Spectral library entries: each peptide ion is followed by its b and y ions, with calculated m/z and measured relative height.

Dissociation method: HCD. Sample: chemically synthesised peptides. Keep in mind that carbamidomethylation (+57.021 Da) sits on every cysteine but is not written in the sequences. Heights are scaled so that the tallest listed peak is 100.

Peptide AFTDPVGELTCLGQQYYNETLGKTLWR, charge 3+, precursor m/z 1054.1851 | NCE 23
175.119 ... 5 "y1"
219.113 ... 58 "b2"
320.160 ... 23 "b3"
361.198 ... 2 "y2"
435.187 ... 56 "b4"
487.793 ... 2 "y8++"
532.240 ... 10 "b5"
575.330 ... 7 "y4"
609.336 ... 4 "y10++"
631.309 ... 32 "b6"
688.330 ... 12 "b7"
690.867 ... 6 "y11++"
703.425 ... 3 "y5"
760.446 ... 6 "y6"
772.399 ... 7 "y12++"
817.373 ... 21 "b8"
836.428 ... 6 "y13++"
900.457 ... 8 "y14++"
928.968 ... 34 "y15++"
930.457 ... 18 "b9"
985.510 ... 14 "y16++"
1031.504 ... 12 "b10"
1065.526 ... 31 "y17++"
1116.049 ... 43 "y18++"
1172.591 ... 42 "y19++"
1191.535 ... 4 "b11"
1237.113 ... 19 "y20++"
1265.623 ... 76 "y21++"
1304.619 ... 5 "b12"
1315.158 ... 14 "y22++"
1363.684 ... 100 "y23++"
1421.197 ... 21 "y24++"
1471.721 ... 17 "y25++"

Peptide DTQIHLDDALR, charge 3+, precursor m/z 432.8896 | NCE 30
175.119 ... 26 "y1"
217.082 ... 18 "b2"
288.203 ... 13 "y2"
351.693 ... 2 "y6++"
359.240 ... 36 "y3"
420.222 ... 100 "y7++"
474.267 ... 34 "y4"
476.764 ... 26 "y8++"
540.793 ... 3 "y9++"
589.294 ... 66 "y5"
591.317 ... 11 "y10++"
702.378 ... 80 "y6"
839.437 ... 41 "y7"
952.521 ... 2 "y8"

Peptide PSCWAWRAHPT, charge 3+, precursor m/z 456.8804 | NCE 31
185.092 ... 8 "b2"
217.118 ... 100 "y2"
345.123 ... 4 "b3"
419.720 ... 1 "y7++"
425.214 ... 1 "y4"
472.713 ... 7 "b7++"
508.232 ... 6 "b8++"
512.759 ... 5 "y8++"
531.202 ... 1 "b4"
576.761 ... 11 "b9++"
581.315 ... 3 "y5"
592.775 ... 8 "y9++"
602.239 ... 1 "b5"
636.291 ... 25 "y10++"
767.395 ... 6 "y6"
838.432 ... 10 "y7"
944.420 ... 5 "b7"
1015.457 ... 7 "b8"
1024.511 ... 9 "y8"